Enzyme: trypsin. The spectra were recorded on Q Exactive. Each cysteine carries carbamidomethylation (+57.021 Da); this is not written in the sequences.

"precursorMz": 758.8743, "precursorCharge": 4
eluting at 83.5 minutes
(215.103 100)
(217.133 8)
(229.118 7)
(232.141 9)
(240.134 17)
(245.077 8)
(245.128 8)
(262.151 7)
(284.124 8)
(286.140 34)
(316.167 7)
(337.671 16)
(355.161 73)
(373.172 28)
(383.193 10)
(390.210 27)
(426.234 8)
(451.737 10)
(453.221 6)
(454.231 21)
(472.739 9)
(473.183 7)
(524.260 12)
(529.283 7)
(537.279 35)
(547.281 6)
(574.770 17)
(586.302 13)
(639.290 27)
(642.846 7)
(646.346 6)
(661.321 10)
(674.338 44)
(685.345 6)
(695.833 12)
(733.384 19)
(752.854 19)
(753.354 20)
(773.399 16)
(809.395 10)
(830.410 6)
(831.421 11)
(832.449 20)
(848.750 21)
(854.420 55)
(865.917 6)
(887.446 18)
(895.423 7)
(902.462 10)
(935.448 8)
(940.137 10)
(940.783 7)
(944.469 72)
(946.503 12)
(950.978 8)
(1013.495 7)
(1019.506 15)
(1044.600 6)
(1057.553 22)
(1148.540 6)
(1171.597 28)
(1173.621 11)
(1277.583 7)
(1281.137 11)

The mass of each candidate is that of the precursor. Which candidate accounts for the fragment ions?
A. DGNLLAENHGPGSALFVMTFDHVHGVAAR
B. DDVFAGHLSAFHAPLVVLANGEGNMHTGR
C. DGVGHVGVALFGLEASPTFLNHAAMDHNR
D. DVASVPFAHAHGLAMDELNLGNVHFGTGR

D, that is, DVASVPFAHAHGLAMDELNLGNVHFGTGR.

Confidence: confident, 99%
Peak assignments: b2 (215.103), internal-PF-CO (217.133), y2 (232.141), internal-DE (245.077), internal-PF (245.128), b3 (286.140), internal-PFA (316.167), y6++ (337.671), b4-H2O (355.161), b4 (373.172), y4 (390.210), internal-PFAH (453.221), b5-H2O (454.231), y9++ (472.739), internal-PFAHA (524.260), y10++ (529.283), y5 (537.279), y11++ (586.302), y12++ (642.846), internal-PFAHAH (661.321), y6 (674.338), y7 (773.399), y24+++ (854.420), y16++ (865.917), y8 (887.446), y27+++ (940.137), y9 (944.469), y18++ (950.978), y19++ (1019.506), y10 (1057.553), y11 (1171.597), y24++ (1281.137)